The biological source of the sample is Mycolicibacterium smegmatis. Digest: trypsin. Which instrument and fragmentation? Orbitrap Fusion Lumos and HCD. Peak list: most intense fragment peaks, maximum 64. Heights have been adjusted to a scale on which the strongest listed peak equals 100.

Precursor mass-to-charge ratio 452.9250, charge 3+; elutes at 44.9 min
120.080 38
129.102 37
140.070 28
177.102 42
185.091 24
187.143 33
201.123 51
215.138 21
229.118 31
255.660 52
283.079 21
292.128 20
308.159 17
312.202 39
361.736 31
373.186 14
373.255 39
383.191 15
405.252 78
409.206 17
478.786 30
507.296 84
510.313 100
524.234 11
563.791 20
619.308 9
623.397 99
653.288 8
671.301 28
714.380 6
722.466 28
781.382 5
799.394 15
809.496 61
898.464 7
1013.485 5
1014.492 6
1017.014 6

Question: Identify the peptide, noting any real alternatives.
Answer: ETLGFSVLHVVR, probability 99%

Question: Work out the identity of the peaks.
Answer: 510.313 (y4); 623.397 (y5); 507.296 (y9++); 405.252 (y7++); 809.496 (y7); 255.660 (y4++); 373.255 (y3); 312.202 (y5++); 120.080 (immonium F); 187.143 (int. TL-CO); 361.736 (y6++); 478.786 (y8++); 722.466 (y6); 215.138 (int. TL); 292.128 (int. GFS); 383.191 (b4-H2O)
Likely interfering peptide: VELDVKFDFDK, charge 3, m/z 452.23; its peaks: 229.118 (b2); 409.206 (y3); 524.234 (y4); 671.301 (y5); 799.394 (y6); 898.464 (y7); 1013.485 (y8)